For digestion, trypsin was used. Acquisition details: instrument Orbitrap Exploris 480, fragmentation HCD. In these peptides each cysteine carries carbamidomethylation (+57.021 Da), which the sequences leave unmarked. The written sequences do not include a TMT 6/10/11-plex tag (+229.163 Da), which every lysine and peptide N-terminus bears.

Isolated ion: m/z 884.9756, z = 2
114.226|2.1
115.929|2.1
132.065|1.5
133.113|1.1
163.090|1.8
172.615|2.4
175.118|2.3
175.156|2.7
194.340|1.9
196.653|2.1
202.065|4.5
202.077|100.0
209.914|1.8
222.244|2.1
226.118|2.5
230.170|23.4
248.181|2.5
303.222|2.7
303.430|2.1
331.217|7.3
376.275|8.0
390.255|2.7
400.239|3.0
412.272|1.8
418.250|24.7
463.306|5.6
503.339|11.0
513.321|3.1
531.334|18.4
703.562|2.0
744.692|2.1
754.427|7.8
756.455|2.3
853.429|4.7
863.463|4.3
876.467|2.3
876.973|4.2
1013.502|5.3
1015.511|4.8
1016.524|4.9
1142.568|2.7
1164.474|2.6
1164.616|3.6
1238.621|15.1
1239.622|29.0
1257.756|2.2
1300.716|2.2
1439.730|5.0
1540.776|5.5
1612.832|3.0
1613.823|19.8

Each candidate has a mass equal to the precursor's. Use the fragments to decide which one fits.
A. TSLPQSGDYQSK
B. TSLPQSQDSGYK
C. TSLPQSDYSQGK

(A)

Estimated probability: 99%
Fragment assignments:
m/z 230.170: intact tag
m/z 303.222: a1
m/z 331.217: b1
m/z 376.275: y1
m/z 390.255: a2
m/z 400.239: b2-H2O
m/z 418.250: b2
m/z 463.306: y2
m/z 503.339: a3
m/z 513.321: b3-H2O
m/z 531.334: b3
m/z 754.427: y4
m/z 756.455: b5
m/z 876.467: prec-NH3++
m/z 876.973: prec-NH3++ M+1
m/z 1013.502: y7
m/z 1015.511: b8
m/z 1238.621: y9